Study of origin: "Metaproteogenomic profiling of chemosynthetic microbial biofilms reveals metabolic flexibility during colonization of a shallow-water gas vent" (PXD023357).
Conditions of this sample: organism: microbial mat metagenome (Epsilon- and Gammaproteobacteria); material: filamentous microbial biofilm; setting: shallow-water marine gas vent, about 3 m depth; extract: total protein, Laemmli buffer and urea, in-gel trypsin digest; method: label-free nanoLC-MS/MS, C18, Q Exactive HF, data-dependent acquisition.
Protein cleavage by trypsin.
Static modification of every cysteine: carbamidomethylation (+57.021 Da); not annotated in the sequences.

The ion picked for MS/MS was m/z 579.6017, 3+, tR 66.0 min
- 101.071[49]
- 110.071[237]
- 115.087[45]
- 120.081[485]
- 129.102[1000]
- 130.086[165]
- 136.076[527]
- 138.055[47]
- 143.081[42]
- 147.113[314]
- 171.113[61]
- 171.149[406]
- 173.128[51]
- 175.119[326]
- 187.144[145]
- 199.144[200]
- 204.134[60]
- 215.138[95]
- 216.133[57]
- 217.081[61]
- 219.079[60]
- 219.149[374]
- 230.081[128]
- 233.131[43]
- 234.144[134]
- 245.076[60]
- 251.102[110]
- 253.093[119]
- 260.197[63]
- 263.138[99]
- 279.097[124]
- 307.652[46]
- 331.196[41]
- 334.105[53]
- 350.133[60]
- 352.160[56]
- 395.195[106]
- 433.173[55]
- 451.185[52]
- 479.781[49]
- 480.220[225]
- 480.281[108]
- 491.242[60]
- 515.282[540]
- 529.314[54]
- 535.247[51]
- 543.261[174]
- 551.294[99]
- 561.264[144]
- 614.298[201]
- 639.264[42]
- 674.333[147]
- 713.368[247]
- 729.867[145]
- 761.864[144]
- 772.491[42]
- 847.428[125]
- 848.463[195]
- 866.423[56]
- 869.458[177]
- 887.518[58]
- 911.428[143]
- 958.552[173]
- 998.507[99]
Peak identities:
- 175.119: y1 +R
- 543.261: y5
- 614.298: y6 +A
- 307.652: y6^2
- 713.368: y7 +V
- 869.458: y9 +GV
- 998.507: y10 +E
- 279.097: b2 +YD
- 350.133: b3 +A
- 491.242: y10-NH3^2
- 433.173: b4-CH4SO
- 251.102: a2
- 334.105: int(DAM[Oxidation])
- 110.071: immonium H
- 136.076: immonium Y
Candidates:
1. YDAM[Oxidation]IEEGVVAGHSSR	very high
Formula: C72H113N21O27S
Monoisotopic mass: 1735.7835 Da
Precursor error: -0.2 ppm
Matched intensity: 26%
Bonds covered: 8 of 15
Neutral mass: 1735.783 Da